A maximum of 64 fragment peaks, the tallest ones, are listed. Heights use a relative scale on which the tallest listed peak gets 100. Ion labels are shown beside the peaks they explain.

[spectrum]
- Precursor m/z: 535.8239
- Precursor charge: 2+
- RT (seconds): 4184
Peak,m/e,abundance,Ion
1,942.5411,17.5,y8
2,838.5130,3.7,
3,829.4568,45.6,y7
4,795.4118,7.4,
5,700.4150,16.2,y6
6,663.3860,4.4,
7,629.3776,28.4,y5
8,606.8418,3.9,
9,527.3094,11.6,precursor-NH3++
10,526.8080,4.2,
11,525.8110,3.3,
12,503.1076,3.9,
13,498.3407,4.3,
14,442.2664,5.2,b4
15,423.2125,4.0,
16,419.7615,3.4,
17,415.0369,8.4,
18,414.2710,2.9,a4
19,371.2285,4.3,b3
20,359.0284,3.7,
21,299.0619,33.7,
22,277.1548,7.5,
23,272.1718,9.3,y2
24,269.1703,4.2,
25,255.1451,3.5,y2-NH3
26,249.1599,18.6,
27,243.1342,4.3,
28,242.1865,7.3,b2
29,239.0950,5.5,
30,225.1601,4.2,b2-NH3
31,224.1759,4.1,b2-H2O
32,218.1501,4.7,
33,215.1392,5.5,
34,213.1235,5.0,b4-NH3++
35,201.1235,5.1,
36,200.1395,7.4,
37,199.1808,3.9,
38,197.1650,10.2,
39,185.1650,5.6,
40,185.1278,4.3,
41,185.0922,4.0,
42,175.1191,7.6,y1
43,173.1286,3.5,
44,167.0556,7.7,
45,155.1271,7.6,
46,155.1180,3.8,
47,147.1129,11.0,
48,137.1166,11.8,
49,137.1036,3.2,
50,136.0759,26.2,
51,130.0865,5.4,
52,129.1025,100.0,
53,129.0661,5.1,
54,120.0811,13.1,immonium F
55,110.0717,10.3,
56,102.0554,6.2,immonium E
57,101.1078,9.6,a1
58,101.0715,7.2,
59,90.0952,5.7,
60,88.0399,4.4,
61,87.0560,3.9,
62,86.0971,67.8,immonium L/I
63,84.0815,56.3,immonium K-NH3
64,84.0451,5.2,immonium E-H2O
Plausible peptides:
1. KIEAPFIPR, probability 0.99
Modifications: none | Error: +4.5 ppm | Share of listed intensity explained: 46% | Bonds covered: 6 of 8 | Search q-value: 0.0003 | Protein's organism: Drosophila melanogaster | Neutral mass: 1069.633 Da | Residues whose order the peaks leave open: P5-I7

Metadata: The sample material stems from Drosophila melanogaster. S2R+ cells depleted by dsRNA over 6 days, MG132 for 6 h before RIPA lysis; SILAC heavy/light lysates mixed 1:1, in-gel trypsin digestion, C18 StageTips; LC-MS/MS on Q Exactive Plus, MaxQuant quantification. Conditions of this sample: strain: S2R+; material: cells; silac mix: Hakai knockdown (heavy) vs lacZ control knockdown (light), forward. Digestion enzyme: trypsin. Spectra were recorded on Q Exactive Plus using HCD fragmentation.